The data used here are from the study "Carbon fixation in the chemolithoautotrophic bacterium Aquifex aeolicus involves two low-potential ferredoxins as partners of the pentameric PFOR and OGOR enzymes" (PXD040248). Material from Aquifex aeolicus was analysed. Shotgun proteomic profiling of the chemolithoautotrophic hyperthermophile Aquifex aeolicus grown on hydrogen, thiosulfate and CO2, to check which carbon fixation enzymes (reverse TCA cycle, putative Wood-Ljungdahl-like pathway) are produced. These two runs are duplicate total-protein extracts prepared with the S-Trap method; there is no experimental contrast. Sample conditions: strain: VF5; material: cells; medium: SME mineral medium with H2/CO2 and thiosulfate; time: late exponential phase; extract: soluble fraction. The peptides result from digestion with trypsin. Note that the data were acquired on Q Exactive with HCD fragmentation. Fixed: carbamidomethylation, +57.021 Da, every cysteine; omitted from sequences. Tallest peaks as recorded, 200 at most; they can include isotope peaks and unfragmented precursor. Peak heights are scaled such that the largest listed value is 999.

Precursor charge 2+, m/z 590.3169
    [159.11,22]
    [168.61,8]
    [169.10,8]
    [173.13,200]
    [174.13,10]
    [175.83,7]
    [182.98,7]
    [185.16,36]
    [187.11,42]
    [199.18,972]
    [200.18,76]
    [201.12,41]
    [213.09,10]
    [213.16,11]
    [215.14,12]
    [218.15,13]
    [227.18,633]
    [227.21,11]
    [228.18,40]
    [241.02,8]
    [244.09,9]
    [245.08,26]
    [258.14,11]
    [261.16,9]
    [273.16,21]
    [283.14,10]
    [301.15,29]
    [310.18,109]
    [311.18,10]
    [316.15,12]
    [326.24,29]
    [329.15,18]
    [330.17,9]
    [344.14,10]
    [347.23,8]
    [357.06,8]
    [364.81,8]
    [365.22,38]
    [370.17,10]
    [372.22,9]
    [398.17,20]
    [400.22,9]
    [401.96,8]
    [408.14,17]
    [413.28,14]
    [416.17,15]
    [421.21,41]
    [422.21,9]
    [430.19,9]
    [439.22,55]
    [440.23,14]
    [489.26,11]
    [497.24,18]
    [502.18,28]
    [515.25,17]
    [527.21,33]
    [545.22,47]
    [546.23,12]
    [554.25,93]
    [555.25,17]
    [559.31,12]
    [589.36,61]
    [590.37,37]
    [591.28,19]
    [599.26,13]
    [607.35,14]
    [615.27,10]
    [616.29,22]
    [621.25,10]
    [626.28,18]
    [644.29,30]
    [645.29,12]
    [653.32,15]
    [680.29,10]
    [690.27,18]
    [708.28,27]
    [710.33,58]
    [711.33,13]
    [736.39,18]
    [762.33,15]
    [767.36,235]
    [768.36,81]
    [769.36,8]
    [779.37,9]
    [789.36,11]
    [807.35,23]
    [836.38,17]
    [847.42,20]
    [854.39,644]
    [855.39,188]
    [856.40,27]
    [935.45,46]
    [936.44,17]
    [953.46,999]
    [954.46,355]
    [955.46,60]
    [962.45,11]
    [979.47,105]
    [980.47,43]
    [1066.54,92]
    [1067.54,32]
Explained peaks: 310.18 = y2; 439.22 = y3; 554.25 = y4; 653.32 = y5; 710.33 = y6; 767.36 = y7; 854.39 = y8; 953.46 = y9; 1066.54 = y10; 227.18 = b2; 326.24 = b3; 413.28 = b4; 421.21 = y3-H2O; 836.38 = y8-H2O; 935.45 = y9-H2O; 199.18 = a2; 159.11 = internal-VS-CO; 169.10 = internal-VS-H2O; 185.16 = internal-IV-CO; 187.11 = internal-VS; 213.16 = internal-IV; 245.08 = internal-DE; 301.15 = internal-VSGG; 329.15 = internal-GGVD; 344.14 = internal-VDE; 408.14 = internal-DEY; 200.18 = a2+i; 228.18 = b2+i; 311.18 = y2+i; 422.21 = y3-H2O+i; 555.25 = y4+i; 711.33 = y6+i; 768.36 = y7+i; 855.39 = y8+i; 856.40 = y8+2i; 954.46 = y9+i; 955.46 = y9+2i; 1067.54 = y10+i
Rank 1: IIVSGGVDEYK (99%)
Formula: C53H86N12O18
Error: +0.8 ppm
Matched intensity: 80%
Bonds covered: 9 of 10
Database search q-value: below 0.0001
From protein: Nicotinate phosphoribosyltransferase (EYH37_01680, A0A9D1CEN5)
Protein positions: 281-291
Organism: Aquifex aeolicus
Neutral mass: 1178.619 Da
Order not shown by the fragments: Y10-K11
Further peaks fit a co-eluting peptide: TVDQEEIFAK, 2+, precursor 590.30. Ions: 201.12 = b2; 218.15 = y2; 316.15 = b3; 365.22 = y3; 607.35 = y5; 736.39 = y6; 962.45 = b8; 979.47 = y8